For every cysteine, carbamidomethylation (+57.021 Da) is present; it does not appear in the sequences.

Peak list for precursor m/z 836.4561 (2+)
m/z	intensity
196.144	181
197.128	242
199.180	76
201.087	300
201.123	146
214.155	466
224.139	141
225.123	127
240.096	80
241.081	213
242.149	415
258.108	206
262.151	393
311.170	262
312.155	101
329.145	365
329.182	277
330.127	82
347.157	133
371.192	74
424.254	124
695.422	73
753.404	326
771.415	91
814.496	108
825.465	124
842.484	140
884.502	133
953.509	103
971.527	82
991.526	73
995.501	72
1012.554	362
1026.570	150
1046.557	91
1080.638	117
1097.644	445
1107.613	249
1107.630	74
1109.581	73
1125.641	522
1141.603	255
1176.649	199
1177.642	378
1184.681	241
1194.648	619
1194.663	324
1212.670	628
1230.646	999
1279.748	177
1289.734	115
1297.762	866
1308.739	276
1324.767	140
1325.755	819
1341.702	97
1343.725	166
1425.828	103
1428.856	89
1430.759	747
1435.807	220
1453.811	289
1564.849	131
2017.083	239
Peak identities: 347.157 = y3 | 1230.646 = y11 | 1343.725 = y12 | 1430.759 = y13 | 242.149 = b2 | 329.182 = b3 | 695.422 = b6 | 842.484 = b7 | 1026.570 = b9 | 1125.641 = b10 | 1212.670 = b11 | 1325.755 = b12 | 1453.811 = b13 | 201.087 = y2-H2O | 329.145 = y3-H2O | 330.127 = y3-NH3 | 224.139 = b2-H2O | 225.123 = b2-NH3 | 311.170 = b3-H2O | 312.155 = b3-NH3 | 424.254 = b4-H2O | 825.465 = b7-NH3 | 1107.630 = b10-H2O | 1194.663 = b11-H2O | 1308.739 = b12-NH3 | 1435.807 = b13-H2O | 1564.849 = b14-H2O | 214.155 = a2 | 814.496 = a7 | 1097.644 = a10 | 1184.681 = a11 | 1297.762 = a12 | 1425.828 = a13 | 201.123 = int. LS | 240.096 = int. QE-H2O | 258.108 = int. QE | 371.192 = int. LQE
Match: QLSLPRFPSVSLQEA 0.99
PTMs: none | Share of listed intensity explained: 67% | Bond coverage: 10 of 14 | Source protein: Proline-rich protein 4 (PRR4, Q16378) | Observed mass: 1670.898 Da | Cleavage: one end was not made by the enzyme | Residues the ladder does not order: Q1-L2, P5-R6, P8-S9, E14-A15

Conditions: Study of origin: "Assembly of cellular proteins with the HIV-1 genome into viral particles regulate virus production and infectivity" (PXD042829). Sample source (organism): Homo sapiens. The sample: strain: SupT1; material: virion RNA interactome capture eluate (oligo(dT) capture of purified viral particles). Proteins were cut into peptides with trypsin. Note that the instrument was Q Exactive. Multiply charged fragments may be listed at their singly charged m/z, since the data were charge-deconvoluted.